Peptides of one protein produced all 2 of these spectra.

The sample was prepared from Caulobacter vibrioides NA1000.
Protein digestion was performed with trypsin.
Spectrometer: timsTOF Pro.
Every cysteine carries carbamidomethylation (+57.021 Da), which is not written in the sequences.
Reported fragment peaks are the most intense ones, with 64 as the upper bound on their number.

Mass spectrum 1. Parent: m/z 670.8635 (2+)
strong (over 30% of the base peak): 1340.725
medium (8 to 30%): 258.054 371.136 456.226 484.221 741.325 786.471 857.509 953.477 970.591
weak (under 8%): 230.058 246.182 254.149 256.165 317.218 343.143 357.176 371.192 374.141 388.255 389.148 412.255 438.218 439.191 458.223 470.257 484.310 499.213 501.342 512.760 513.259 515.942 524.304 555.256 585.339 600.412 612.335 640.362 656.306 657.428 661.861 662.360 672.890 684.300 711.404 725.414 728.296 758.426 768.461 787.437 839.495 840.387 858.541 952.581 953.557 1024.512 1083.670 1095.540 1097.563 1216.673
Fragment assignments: y2 (246.18) | y3 (317.22) | y4 (388.26) | y5 (501.34) | y6 (600.41) | y7 (657.43) | y8 (786.47) | y9 (857.51) | y10 (970.59) | y11 (1083.67) | b2 (258.05) | b3 (371.14) | b4 (484.22) | b5 (555.26) | b6 (684.30) | b7 (741.33) | b8 (840.39) | b9 (953.48) | b10 (1024.51) | b11 (1095.54) | y5-NH3 (484.31) | y8-H2O (768.46) | y9-H2O (839.50) | y10-H2O (952.58) | y10-NH3 (953.56) | a2 (230.06) | a3 (343.14) | a4 (456.23) | a6 (656.31) | precursor-H2O 2+ (661.86) | precursor-NH3 2+ (662.36) | precursor (1340.73) | int(IAA) (256.17) | int(AEGV) (357.18) | int(IAEG) (371.19)
Putative peptide: CD[-18.0106]IIAEGVIAAVK [probable, 90%]

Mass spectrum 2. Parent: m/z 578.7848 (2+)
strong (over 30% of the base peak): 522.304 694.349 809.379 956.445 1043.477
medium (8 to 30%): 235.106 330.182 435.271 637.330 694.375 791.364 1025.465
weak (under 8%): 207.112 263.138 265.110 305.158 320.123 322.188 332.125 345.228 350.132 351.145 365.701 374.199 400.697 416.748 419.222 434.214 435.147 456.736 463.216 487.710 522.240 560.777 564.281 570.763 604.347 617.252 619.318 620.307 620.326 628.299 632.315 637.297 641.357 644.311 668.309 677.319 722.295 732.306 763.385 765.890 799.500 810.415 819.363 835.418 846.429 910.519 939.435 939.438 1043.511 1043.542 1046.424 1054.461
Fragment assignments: y2 (322.19) | y3 (435.27) | y4 (522.30) | y5 (637.33) | y6 (694.35) | y7 (809.38) | y8 (956.45) | y9 (1043.48) | y9 2+ (522.24) | b4 (463.22) | b7 (722.30) | y2-NH3 (305.16) | y5-H2O (619.32) | y5-NH3 (620.31) | y6-NH3 (677.32) | y7-H2O (791.36) | y9-H2O (1025.47) | b3-H2O (330.18) | b6-H2O (617.25) | int(SF-CO) (207.11) | int(SF) (235.11) | int(FDG) (320.12) | int(SFD-H2O) (332.13) | int(SFD) (350.13) | int(FDGN[+0.9840]) (435.15)
Putative peptide: LSFDGN[+0.9840]SLFR [secure, 99%]

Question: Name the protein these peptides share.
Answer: Succinate--CoA ligase [ADP-forming] subunit beta (sucC, B8GYZ1).

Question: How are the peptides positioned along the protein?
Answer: LSFDGNSLFR (226-235), CDIIAEGVIAAVK (335-347).

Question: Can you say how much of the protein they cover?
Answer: The sequence coverage is 23 of 399 residues, equal to 6%.